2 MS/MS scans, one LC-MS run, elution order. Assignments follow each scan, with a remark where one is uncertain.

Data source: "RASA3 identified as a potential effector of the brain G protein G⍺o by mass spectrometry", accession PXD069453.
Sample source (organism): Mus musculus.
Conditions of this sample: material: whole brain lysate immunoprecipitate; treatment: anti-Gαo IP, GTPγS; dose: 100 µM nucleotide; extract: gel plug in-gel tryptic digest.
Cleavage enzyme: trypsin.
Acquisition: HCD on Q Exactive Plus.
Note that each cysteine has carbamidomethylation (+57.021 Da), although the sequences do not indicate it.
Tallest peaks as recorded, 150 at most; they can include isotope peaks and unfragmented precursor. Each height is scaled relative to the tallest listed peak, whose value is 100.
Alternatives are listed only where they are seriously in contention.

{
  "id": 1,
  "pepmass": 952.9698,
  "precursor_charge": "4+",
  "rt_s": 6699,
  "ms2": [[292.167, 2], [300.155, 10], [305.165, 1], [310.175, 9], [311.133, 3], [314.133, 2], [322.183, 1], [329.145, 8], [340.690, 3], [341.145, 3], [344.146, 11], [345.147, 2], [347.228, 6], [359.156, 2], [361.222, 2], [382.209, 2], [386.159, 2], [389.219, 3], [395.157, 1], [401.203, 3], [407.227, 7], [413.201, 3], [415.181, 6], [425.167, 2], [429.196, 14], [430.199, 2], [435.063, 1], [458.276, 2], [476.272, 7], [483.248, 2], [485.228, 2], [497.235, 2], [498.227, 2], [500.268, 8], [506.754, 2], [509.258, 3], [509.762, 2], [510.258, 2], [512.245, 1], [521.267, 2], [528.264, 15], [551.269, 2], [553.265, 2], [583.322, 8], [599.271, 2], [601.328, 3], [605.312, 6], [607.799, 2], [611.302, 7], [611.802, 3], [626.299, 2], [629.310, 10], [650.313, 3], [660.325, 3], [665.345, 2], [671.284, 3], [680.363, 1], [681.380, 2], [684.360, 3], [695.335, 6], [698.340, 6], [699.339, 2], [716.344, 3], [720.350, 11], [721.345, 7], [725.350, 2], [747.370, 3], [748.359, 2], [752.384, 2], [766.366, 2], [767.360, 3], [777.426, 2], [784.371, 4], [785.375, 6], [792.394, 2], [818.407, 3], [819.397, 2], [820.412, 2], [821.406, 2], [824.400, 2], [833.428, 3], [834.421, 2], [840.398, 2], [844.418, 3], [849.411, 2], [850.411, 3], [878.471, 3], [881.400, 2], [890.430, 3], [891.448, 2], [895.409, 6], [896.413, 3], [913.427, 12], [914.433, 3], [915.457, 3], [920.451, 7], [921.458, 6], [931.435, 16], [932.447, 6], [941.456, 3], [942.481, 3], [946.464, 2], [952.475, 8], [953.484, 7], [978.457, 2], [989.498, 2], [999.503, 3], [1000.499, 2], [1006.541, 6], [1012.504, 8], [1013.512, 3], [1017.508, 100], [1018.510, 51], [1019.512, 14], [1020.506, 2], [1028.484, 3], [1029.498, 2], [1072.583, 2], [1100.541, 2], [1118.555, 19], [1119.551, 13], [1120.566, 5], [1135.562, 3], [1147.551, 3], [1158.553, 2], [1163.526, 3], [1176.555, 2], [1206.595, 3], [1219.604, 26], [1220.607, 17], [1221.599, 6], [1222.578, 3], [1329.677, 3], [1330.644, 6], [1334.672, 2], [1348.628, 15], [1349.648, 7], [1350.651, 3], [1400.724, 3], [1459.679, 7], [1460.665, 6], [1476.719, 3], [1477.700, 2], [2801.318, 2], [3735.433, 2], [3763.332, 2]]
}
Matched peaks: no ion series assigned
Rank 1: no confident match

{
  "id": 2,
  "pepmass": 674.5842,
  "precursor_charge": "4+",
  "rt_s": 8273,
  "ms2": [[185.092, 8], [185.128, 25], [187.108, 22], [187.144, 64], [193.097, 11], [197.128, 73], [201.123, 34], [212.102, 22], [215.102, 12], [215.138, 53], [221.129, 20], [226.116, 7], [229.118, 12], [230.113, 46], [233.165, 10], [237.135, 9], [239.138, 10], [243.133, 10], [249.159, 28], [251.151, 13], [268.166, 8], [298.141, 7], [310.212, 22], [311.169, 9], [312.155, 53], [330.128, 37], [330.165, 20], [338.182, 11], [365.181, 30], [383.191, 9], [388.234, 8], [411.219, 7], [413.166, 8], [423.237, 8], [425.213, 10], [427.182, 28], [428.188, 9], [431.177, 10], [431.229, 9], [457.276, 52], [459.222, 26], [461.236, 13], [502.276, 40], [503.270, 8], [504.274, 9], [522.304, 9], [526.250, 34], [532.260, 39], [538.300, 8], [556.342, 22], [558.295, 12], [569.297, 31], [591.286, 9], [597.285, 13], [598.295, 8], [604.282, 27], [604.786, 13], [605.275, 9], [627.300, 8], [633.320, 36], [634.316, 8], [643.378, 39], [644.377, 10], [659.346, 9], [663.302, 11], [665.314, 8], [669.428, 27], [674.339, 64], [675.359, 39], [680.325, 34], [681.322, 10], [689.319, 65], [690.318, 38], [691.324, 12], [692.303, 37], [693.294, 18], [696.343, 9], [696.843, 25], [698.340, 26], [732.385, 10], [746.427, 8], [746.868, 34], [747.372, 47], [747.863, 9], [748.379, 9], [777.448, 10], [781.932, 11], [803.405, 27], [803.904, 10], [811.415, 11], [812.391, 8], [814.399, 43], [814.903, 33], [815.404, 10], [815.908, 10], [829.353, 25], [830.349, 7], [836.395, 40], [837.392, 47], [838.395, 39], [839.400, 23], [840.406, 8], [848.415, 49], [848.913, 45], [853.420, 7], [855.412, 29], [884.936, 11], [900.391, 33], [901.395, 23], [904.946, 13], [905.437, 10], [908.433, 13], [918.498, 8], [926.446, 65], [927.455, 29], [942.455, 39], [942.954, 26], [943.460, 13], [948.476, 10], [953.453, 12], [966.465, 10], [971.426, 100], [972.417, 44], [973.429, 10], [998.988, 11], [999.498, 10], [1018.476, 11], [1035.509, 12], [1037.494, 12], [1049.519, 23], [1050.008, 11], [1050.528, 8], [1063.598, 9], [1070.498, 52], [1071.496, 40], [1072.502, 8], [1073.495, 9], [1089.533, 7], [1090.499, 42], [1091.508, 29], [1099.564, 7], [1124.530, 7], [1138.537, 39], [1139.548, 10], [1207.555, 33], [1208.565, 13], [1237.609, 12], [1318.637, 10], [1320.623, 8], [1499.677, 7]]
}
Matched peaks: no ion series assigned
Rank 1: unknown
Part of the spectrum fits: APVDDVTLDYLTALHVAAHCGHYR (4+), giving b(3) 268.17, y(2) 338.18, b(4) 383.19, y(4) 532.26, b(6) 597.29, b(7) 698.34, b(8) 811.42, y(6) 829.35, y(7) 900.39, b(9) 926.45, y(8) 971.43, y(9) 1070.50, y(10) 1207.56